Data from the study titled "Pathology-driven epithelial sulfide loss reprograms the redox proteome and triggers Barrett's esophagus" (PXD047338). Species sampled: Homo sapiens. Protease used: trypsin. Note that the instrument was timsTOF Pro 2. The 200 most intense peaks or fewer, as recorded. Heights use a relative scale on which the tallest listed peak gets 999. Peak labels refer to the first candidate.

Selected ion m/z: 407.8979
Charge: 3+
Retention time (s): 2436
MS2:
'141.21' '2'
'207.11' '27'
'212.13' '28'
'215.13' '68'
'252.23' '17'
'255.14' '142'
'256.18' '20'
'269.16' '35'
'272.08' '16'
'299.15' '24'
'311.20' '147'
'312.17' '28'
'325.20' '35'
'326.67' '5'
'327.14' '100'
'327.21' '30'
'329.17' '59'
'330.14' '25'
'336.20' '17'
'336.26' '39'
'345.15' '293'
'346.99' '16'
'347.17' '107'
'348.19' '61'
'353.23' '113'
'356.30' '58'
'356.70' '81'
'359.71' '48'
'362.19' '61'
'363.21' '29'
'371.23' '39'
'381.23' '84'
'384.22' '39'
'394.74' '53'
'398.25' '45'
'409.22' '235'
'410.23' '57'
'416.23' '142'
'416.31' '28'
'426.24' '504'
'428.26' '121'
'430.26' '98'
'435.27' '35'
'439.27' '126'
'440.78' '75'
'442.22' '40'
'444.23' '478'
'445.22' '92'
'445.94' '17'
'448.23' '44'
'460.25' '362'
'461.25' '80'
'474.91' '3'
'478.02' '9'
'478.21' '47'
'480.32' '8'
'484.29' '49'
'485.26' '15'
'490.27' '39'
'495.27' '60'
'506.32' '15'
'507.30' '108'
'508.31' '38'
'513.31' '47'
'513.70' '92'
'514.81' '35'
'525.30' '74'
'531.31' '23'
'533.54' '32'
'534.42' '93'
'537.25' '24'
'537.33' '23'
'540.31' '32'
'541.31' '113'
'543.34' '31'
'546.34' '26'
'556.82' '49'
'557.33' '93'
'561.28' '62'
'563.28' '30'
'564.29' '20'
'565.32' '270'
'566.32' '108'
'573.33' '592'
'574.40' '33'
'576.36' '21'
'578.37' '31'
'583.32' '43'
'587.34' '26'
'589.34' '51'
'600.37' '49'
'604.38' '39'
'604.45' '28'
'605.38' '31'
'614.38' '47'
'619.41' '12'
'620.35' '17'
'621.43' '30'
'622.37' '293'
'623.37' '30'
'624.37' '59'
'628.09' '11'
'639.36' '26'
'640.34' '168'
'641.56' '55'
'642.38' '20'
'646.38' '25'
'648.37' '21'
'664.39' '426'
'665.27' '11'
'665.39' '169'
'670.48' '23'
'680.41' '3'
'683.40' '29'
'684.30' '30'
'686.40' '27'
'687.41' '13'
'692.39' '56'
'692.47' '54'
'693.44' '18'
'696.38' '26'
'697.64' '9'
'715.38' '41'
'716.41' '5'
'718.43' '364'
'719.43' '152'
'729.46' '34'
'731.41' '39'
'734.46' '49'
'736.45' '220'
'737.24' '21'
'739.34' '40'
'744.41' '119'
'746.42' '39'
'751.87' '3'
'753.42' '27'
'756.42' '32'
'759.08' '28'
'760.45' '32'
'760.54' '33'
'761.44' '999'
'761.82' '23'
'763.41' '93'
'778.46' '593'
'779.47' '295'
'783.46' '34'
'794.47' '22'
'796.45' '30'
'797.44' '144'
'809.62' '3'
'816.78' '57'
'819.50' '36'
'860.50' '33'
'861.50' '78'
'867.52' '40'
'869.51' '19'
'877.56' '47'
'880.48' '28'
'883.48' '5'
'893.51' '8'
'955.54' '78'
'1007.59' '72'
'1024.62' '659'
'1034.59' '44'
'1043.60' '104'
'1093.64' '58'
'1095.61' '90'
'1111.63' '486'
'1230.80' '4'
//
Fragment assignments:
| m/z | ion |
|---|---|
| 426.24 | y4 |
| 778.46 | y7 +PVR |
| 439.27 | y8 2+ +V |
| 1024.62 | y9 +F |
| 1093.64 | y10 +S[Dehydrated] |
| 345.15 | b3 +QS[Dehydrated]F |
| 444.23 | b4 +V |
| 640.34 | b6 +PV |
| 796.45 | b7 +R |
| 893.51 | b8 +P |
| 255.14 | y2-NH3 |
| 312.17 | y3-NH3 |
| 565.32 | y5-NH3 |
| 664.39 | y6-NH3 |
| 761.44 | y7-NH3 |
| 381.23 | y7-NH3 2+ |
| 860.50 | y8-NH3 |
| 1007.59 | y9-NH3 |
| 327.14 | b3-H2O |
| 416.23 | a4 |
| 256.18 | int VR |
| 353.23 | int PVR |
| 665.39 | y6-NH3 M+1 |
| 779.47 | y7 M+1 |
Plausible peptides:
1. QS[Dehydrated]FVPVRPGPR: strong, 85%
2. anything else: very weak, 15%
Mass error: -4.9 ppm | Observed mass: 1220.672 Da | Order not shown by the fragments: P5-V6, G9-R11